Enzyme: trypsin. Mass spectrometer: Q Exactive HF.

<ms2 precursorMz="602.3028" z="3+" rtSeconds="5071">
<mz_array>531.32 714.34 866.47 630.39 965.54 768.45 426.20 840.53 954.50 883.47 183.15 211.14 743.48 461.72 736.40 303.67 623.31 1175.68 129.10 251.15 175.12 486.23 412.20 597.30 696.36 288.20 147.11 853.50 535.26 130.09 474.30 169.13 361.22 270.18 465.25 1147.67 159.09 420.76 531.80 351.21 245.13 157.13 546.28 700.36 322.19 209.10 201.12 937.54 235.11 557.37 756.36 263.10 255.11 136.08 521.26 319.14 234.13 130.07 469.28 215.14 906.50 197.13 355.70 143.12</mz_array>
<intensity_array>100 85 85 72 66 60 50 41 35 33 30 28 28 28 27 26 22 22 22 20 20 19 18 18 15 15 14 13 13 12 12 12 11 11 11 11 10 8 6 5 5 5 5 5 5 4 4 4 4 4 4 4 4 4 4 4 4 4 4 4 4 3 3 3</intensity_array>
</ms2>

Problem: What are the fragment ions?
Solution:
147.11 y1
351.21 y3
465.25 y4
623.31 y6
736.40 y7
883.47 y8
954.50 y9
546.28 y10²⁺
486.23 b4
714.34 b6
426.20 b7²⁺
461.72 b8²⁺
535.26 b9²⁺
756.36 b14²⁺
129.10 y1-H2O
130.09 y1-NH3
255.11 b2-NH3
235.11 b4-NH3²⁺
319.14 NGF internal
322.19 LHA internal

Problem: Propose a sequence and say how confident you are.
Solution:
* DRVDDLHAFLSANGFK, probability 0.99
Looks chimeric with: VGLPVREDVPLVGIVSR/3 at m/z 602.36, with y1 175.12, b3 270.18, y3 361.22, y4 474.30, y5 531.32, y6 630.39, y7 743.48, y8 840.53, b8 866.47, b9 965.54, b11 1175.68